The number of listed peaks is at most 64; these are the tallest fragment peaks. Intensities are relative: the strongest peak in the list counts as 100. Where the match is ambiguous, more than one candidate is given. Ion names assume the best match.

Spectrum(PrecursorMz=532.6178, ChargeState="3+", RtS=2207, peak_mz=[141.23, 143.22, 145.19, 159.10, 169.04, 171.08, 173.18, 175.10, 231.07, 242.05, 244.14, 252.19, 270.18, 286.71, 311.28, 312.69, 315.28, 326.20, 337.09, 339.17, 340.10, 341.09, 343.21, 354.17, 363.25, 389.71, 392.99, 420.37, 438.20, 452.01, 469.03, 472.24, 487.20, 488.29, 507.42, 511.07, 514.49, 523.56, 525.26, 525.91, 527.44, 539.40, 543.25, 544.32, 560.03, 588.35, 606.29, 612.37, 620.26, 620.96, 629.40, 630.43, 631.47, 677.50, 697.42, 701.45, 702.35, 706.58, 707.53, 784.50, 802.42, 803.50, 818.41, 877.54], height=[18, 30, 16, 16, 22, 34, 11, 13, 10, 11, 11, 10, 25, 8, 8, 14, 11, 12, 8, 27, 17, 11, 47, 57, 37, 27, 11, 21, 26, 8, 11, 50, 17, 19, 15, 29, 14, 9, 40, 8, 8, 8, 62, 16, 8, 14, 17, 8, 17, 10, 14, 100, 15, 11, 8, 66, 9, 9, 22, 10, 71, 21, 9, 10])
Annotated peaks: 171.08: b2+ | 175.10: y1+ | 326.20: y3-NH3+ | 339.17: b4+ | 343.21: y3+ | 472.24: y4+ | 525.26: y5-H2O+ | 527.44: b12++ | 543.25: y5+ | 544.32: y5+ isotope | 629.40: y13++ | 630.43: y6+ | 631.47: y6+ isotope | 701.45: y7+ | 702.35: y7+ isotope | 802.42: y8+ | 803.50: y8+ isotope
Ranked matches: {"VAPAPTASVTASAEPAR": 0.99}
Elemental formula: C68H114N20O24
Calculated monoisotopic mass: 1594.8315 Da
Precursor error: +0.1 ppm
Intensity explained: 45%
Source protein: Sulfate adenylyltransferase subunit 1 (cysN, A9W4X1)
Position in protein: 439-455
Neutral mass: 1594.832 Da
Residues the ladder does not order: V1-A2, P3-A4, P5-V9, P15-A16

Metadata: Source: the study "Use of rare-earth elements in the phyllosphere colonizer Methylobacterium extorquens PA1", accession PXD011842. The origin of the sample is Methylorubrum extorquens PA1. Conditions of this sample: strain: PA1; material: bacterial cells. Enzymatic digestion was performed using trypsin. Run on Orbitrap Fusion, fragmented with HCD. Low-resolution MS/MS; allow 0.5 m/z on fragment masses.